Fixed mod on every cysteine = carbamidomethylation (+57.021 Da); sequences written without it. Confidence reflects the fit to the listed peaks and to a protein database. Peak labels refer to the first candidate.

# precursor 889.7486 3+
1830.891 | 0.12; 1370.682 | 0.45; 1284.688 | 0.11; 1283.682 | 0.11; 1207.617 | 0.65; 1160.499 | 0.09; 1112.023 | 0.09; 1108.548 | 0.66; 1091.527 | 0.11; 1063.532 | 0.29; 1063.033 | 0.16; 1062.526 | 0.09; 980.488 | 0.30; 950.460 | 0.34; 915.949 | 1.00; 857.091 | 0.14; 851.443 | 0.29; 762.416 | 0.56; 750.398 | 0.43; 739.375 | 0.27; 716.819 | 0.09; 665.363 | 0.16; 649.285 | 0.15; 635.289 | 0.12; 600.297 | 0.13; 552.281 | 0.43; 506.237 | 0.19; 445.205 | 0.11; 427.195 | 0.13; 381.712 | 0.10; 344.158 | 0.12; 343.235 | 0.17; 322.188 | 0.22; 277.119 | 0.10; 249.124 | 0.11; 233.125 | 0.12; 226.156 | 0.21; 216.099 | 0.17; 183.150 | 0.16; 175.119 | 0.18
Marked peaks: y15(2+) at 915.949; y9 at 1108.548; y10 at 1207.617; y11 at 1370.682; y6 at 750.398; y16-H3PO4(2+) at 950.460; y8 at 980.488; y7 at 851.443; y18-H3PO4(2+) 13C at 1063.532; b8-H3PO4 at 739.375; int(PK) at 226.156; y1 at 175.119; b3 at 216.099; y18-H3PO4(2+) at 1063.033; b12(2+) at 649.285; prec-H3PO4(3+) at 857.091; b12-H3PO4(2+) at 600.297; b5-H2O at 427.195; b4 at 344.158; y15 at 1830.891; b5 at 445.205; y9-NH3 at 1091.527; b11 at 1160.499; b11-H3PO4 at 1062.526; y18(2+) at 1112.023
Peptide candidates: {"SGAQTPKS[Phospho]PPEHYVQETPLMFSR": "very high"}
Chemical formula: C114H176N31O39PS
Precursor neutral mass: 2666.224 Da
Order taken from the database: S1-A3, P6-S8, P9-E11, P18-S22

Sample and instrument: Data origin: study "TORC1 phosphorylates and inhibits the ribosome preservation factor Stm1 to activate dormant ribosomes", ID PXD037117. Organisms in this study: Saccharomyces cerevisiae and Homo sapiens. Conditions of this sample: extract: phosphopeptides (Fe(III)-IMAC enrichment). Mass spectrometer: Orbitrap Fusion Lumos.